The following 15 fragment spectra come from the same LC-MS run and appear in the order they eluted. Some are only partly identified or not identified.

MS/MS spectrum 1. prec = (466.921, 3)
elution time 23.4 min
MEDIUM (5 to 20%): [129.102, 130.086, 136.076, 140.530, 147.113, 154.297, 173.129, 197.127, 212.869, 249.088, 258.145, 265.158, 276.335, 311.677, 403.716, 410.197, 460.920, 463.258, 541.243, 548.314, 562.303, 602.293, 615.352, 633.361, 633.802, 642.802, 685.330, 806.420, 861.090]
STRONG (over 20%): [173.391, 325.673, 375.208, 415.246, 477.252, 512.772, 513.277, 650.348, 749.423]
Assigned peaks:
129.102 y1-H2O
130.086 y1-NH3
147.113 y1
258.145 y2-H2O
325.673 b6(2+)
375.208 b7(2+)
403.716 b8(2+)
460.920 precursor-H2O(3+)
477.252 b9(2+)
512.772 b10(2+)
513.277 b5
562.303 b11(2+)
650.348 b6
749.423 y7
806.420 b8
Proposed sequence: RAGLDHVGFAVEK
Probability: 99%
Other contenders: none
Modifications: none
Source protein: Metallothiol transferase FosB (fosB, A0A0D8FT13)

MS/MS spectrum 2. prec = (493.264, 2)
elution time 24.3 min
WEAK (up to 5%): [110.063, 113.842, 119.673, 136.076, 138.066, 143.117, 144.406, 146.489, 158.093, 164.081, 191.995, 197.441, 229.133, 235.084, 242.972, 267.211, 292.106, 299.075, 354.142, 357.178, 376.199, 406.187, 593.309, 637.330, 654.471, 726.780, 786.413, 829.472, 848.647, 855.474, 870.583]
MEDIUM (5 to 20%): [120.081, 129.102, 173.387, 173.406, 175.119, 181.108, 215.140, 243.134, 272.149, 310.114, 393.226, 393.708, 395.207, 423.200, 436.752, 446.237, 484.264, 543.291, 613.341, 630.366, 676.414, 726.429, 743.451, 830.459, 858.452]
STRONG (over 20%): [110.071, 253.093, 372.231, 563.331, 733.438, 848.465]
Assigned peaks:
110.071 immonium H
120.081 immonium F
158.093 y1-NH3
175.119 y1
229.133 y2-NH3
235.084 b2-H2O
253.093 b2
292.106 b3-H2O
310.114 b3
357.178 int(DGIA)
376.199 y3-NH3
393.226 y3
395.207 a4
423.200 b4
484.264 precursor-H2O(2+)
563.331 y5
593.309 b6
676.414 y6
733.438 y7
830.459 y8-H2O
848.465 y8
Proposed sequence: HDGIAVFAR
Probability: 99%
Other contenders: none
Modifications: none
Source protein: Adenosylhomocysteinase (ahcY, A0A0D8FXT6)

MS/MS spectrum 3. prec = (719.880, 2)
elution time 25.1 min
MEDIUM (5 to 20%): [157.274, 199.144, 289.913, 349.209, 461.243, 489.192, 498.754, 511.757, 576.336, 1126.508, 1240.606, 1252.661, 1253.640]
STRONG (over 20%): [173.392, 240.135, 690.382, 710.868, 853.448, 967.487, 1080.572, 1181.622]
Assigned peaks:
240.135 b3-H2O
349.209 y3
576.336 y5
690.382 y6
853.448 y7
967.487 y8
1080.572 y9
1181.622 y10
1252.661 y11
Proposed sequence: VSATLNYNQVTTK
Probability: 99%
Other contenders: none
Modifications: none
Source protein: Flagellar M-ring protein (fliF, A0A0D8FWE5)

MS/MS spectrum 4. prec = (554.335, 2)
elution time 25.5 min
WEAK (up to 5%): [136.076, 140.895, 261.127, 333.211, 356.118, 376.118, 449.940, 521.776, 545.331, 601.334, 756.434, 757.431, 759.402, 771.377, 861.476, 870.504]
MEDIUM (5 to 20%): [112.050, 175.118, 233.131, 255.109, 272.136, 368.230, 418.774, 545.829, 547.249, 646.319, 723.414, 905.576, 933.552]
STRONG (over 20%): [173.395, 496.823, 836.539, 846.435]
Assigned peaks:
175.118 y1
255.109 b2-NH3
272.136 b2
368.230 y3-NH3
418.774 y8(2+)
496.823 y9(2+)
545.331 precursor-H2O(2+)
545.829 precursor-NH3(2+)
723.414 b7
836.539 y8
933.552 b9
Proposed sequence: DRPLAAVPLR
Probability: 90%
Other contenders: none
Modifications: none
Source protein: Exodeoxyribonuclease 7 large subunit (xseA, A0A0D8FT59)
Probable co-eluting peptide: M[+15.9949]ISLVEGADR [z=2] - b2 261.127, y5 547.249, y6 646.319, y7 759.402, y8 846.435

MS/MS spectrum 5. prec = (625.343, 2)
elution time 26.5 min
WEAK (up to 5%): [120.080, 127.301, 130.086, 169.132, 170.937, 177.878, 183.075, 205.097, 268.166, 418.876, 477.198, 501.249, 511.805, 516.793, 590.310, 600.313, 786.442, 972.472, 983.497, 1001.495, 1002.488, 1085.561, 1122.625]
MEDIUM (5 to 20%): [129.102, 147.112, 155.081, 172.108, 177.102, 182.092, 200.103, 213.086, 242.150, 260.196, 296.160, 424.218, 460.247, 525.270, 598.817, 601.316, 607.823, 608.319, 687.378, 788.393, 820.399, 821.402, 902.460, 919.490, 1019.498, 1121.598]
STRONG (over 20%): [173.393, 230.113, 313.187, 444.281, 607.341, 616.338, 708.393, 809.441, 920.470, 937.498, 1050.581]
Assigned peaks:
129.102 y1-H2O
130.086 y1-NH3
147.112 y1
172.108 a2
182.092 b2-H2O
183.075 b2-NH3
200.103 b2
230.113 int(QT)
242.150 int(LQ)
260.196 y2
296.160 b3-NH3
313.187 b3
424.218 b4-NH3
444.281 y4
460.247 y8-H2O(2+)
516.793 y9-H2O(2+)
525.270 b5-NH3
607.341 y5
616.338 precursor-H2O(2+)
708.393 y6
788.393 b7-H2O
809.441 y7
919.490 y8-H2O
920.470 y8-NH3
937.498 y8
972.472 b9-H2O
1050.581 y9
1085.561 b10-H2O
Proposed sequence: QALQTTYPSLK
Probability: 99%
Other contenders: none
Modifications: none
Source protein: Citramalate synthase (leuA2, A0A0D8FW24)

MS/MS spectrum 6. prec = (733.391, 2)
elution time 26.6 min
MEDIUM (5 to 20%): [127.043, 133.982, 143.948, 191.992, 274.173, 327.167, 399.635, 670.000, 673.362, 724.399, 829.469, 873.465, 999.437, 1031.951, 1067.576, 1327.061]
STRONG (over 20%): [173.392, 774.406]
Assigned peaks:
673.362 y6
724.399 precursor-H2O(2+)
774.406 y7
873.465 y8
1067.576 y10
Proposed sequence: VAIDGHVTDGLVNR
Probability: 90%
Other contenders: none
Modifications: none
Source protein: Anaerobic glycerol-3-phosphate dehydrogenase subunit B (glpB, A0A0D8FSA9)

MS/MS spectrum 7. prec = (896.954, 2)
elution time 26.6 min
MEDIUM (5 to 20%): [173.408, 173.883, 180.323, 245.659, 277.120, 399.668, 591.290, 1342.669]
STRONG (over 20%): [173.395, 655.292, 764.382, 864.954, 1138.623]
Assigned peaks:
591.290 b6-CH4SO
655.292 b6
864.954 precursor-CH4SO(2+)
1138.623 y12
1342.669 y14
Proposed sequence: ALEHGM[+15.9949]PPTGGLGIGVDR
Probability: 60%
Other contenders: none

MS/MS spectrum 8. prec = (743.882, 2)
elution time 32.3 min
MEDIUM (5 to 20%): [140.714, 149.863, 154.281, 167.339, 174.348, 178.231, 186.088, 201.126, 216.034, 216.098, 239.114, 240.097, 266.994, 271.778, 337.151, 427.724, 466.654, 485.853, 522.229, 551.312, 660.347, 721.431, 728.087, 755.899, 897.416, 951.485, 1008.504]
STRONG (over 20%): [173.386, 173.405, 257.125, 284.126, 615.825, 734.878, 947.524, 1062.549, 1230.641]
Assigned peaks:
186.088 b2
239.114 b3-H2O
240.097 b3-NH3
257.125 b3
284.126 int(PAD)
337.151 b4-NH3
522.229 b6-H2O
615.825 y12(2+)
721.431 y7
734.878 precursor-H2O(2+)
947.524 y9
1062.549 y10
1230.641 y12
Proposed sequence: QGAPADPEAVSGFLK
Probability: 90%
Other contenders: none
Modifications: none
Source protein: Rod shape-determining protein MreB (mreB2, A0A0D8FV60)

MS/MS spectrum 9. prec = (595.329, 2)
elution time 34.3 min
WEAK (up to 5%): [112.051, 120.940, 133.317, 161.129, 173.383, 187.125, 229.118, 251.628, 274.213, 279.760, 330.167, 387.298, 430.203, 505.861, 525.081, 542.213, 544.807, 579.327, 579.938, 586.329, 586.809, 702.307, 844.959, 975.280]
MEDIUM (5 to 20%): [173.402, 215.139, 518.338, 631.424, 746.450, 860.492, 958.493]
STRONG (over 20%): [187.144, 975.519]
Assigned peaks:
229.118 b2
586.329 precursor-H2O(2+)
586.809 precursor-NH3(2+)
Proposed sequence: VEQLM[+15.9949]IAEIK
Probability: 60%
Other contenders: none

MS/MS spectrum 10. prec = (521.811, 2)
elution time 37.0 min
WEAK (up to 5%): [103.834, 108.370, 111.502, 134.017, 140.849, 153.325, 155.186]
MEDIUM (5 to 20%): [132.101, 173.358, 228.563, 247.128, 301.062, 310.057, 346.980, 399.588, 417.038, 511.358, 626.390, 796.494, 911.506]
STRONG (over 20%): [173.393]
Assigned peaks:
132.101 y1
247.128 y2
511.358 b5
626.390 b6
796.494 b8
911.506 b9
Proposed sequence: GKLVIDVADL
Probability: 90%
Other contenders: none
Modifications: none
Source protein: Zinc-type alcohol dehydrogenase-like protein (FEAC_15920, A0A0D8FTQ5)

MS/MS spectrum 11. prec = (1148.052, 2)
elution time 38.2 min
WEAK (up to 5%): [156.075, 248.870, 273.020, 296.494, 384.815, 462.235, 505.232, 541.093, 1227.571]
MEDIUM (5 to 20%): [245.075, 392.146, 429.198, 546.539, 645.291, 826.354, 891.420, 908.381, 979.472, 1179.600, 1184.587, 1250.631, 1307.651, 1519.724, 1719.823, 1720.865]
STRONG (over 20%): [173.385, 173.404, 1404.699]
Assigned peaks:
245.075 int(DE)
392.146 int(DEF)
429.198 b4
505.232 int(IDEF)
645.291 b6-H2O
891.420 b8
979.472 y9
1179.600 y11
1250.631 y12
1307.651 y13
1404.699 y14
1519.724 y15
1719.823 y17
Proposed sequence: AIDEFSLDPGASITSTSADELR
Probability: 90%
Other contenders: none
Modifications: none
Source protein: Nicotinate phosphoribosyltransferase (pncB1, A0A0D8FYM0)

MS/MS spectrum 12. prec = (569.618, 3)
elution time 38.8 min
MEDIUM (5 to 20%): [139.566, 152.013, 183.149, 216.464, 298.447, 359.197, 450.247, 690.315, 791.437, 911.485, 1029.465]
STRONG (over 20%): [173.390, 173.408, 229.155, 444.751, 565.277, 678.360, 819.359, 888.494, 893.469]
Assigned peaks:
444.751 y8(2+)
450.247 y4
565.277 y5
678.360 y6
690.315 b7
791.437 y7
819.359 b8
888.494 y8
Proposed sequence: FADEVAGEPLIDFAGR
Probability: 90%
Other contenders: none
Modifications: none
Source protein: NADH-quinone oxidoreductase (nqo3, A0A0D8FYQ4)

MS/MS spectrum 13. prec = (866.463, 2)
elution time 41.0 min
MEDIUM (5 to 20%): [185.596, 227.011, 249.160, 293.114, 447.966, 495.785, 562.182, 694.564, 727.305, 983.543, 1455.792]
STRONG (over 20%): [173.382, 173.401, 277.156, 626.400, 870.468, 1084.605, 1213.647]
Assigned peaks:
249.160 a2
277.156 b2
293.114 int(YE)
626.400 y5
870.468 y7
1084.605 y9
1213.647 y10
Proposed sequence: LYELETLEDPLLQR
Probability: 90%
Other contenders: none
Modifications: none
Source protein: AFG1-like ATPase (FEAC_00760, A0A0D8FYH3)

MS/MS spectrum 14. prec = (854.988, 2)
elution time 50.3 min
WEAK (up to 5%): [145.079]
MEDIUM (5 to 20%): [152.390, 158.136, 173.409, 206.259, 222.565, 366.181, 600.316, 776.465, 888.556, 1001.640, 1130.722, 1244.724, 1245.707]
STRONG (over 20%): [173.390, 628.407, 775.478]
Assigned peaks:
366.181 b3
628.407 y6
775.478 y7
888.556 y8
1001.640 y9
1244.724 y11
Proposed sequence: AFFVNEILFPLGLTK
Probability: 90%
Other contenders: none
Modifications: none
Source protein: DUF2029 domain-containing protein (FEAC_18350, A0A0D8FT68)

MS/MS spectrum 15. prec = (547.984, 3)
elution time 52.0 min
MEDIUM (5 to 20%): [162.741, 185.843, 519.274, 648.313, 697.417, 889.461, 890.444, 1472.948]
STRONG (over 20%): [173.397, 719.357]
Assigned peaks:
519.274 y4
648.313 y5
719.357 y6
889.461 y8
Proposed sequence: ISIAALALGLAEAC[+57.0215]LR
Probability: 90%
Other contenders: none
Modifications: carbamidomethylation on C14
Source protein: Acyl-CoA dehydrogenase (mmgC1, A0A0D8FYY9)

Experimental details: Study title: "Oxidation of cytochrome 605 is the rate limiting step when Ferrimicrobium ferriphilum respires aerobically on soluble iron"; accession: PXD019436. Species of origin: Ferrimicrobium acidiphilum DSM 19497. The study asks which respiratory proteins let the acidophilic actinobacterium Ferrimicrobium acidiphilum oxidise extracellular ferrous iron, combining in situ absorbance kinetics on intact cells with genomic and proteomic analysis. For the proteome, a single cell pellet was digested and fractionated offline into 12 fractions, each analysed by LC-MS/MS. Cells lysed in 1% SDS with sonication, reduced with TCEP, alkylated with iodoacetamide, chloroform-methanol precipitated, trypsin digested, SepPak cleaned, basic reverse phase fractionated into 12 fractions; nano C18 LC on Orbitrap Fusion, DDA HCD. Recorded for this sample: run type: fraction series; strain: DSM 19497; material: cells; fraction: basic reverse phase fraction 08. The peptides come from proteins digested with trypsin. Instrument: Orbitrap Fusion (fragmentation by HCD).